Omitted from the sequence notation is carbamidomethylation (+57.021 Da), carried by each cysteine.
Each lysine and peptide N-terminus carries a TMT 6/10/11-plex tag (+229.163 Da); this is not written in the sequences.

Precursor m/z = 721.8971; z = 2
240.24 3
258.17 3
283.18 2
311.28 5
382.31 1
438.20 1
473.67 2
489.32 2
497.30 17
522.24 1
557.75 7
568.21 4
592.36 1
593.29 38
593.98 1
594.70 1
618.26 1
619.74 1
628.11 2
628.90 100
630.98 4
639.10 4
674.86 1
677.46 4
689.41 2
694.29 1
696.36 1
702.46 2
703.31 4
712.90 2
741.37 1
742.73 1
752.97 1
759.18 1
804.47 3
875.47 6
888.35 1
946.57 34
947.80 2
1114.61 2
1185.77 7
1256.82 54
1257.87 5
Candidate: MASVSVAAPAAAPA
Estimated probability: 0.99
Lower-ranked matches: none
Modified residues: only the fixed ones
Elemental formula: C60[13C]4H108N15[15N]O19S
Monoisotopic mass: 1441.7802 Da
Precursor mass error: -0.4 ppm
Matched intensity: 44%
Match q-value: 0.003
Protein match: Large subunit ribosomal protein LP2 (PAPYR_6855, A0ABQ8UFR8)
Protein positions: 135-148
Measured neutral mass: 1441.780 Da
Specificity: one end was not made by the enzyme
Matched peaks:
240.24 3 y3-H2O+
258.17 3 y3+
283.18 2 none
311.28 5 y4-H2O+
382.31 1 none
438.20 1 none
473.67 2 none
489.32 2 none
497.30 17 y6+
522.24 1 none
557.75 7 none
568.21 4 y7+
592.36 1 none
593.29 38 none
593.98 1 none
594.70 1 none
618.26 1 none
619.74 1 none
628.11 2 none
628.90 100 none
630.98 4 none
639.10 4 none
674.86 1 none
677.46 4 a5+
689.41 2 none
694.29 1 none
696.36 1 none
702.46 2 none
703.31 4 none
712.90 2 none
741.37 1 none
742.73 1 none
752.97 1 none
759.18 1 none
804.47 3 b6+
875.47 6 b7+
888.35 1 none
946.57 34 b8+
947.80 2 none
1114.61 2 b10+
1185.77 7 b11+
1256.82 54 b12+
1257.87 5 b12+ isotope

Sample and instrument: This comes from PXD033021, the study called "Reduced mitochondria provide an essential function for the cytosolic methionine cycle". The biological source of the sample is Paratrimastix pyriformis. Sample details: material: cells; tmt channels: differential centrifugation subcellular fractions (LOPIT). Cleaved with trypsin. The fragmentation method was CID, and the measurements were made on Orbitrap Fusion. Fragment tolerance: 0.5 m/z.